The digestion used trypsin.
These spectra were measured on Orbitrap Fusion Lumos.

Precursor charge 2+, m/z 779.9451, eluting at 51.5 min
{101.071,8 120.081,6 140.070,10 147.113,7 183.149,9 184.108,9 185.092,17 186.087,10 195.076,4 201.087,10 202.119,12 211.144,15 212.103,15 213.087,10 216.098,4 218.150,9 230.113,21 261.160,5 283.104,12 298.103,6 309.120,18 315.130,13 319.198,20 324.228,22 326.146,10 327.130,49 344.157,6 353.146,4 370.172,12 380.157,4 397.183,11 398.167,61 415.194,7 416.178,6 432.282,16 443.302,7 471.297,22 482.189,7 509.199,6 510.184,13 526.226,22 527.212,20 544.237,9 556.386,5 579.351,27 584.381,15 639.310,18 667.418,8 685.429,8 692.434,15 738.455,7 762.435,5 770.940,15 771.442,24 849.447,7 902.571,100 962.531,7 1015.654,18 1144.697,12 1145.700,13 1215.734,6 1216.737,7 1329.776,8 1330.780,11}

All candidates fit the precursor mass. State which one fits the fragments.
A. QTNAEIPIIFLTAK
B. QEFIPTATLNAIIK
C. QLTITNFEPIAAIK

A
b and y ion matches: 15 for A, 1 for B and 1 for C.

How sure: high, 99%
Fragment assignments: a1 (101.071), F immonium (120.081), y1 (147.113), internal-IP-CO (183.149), internal-NA (186.087), internal-AE (201.087), a2 (202.119), internal-IP (211.144), b2-H2O (212.103), b2-NH3 (213.087), internal-TN (216.098), y2 (218.150), b2 (230.113), internal-IF (261.160), internal-NAE (315.130), y3 (319.198), internal-IPI (324.228), b3-H2O (326.146), b3-NH3 (327.130), b3 (344.157), b4-H2O (397.183), b4-NH3 (398.167), b4 (415.194), internal-TNAE (416.178), y4 (432.282), internal-PIIF (471.297), b5-H2O (526.226), b5-NH3 (527.212), b5 (544.237), y5 (579.351), internal-PIIFL (584.381), b6-H2O (639.310), internal-PIIFLT (685.429), y6 (692.434), precursor-H2O++ (770.940), precursor-H2O++ 13C (771.442), b8-H2O (849.447), y8 (902.571), b9-H2O (962.531), y9 (1015.654), y10 (1144.697), y10 13C (1145.700), y11 (1215.734), y11 13C (1216.737), y12 (1329.776), y12 13C (1330.780)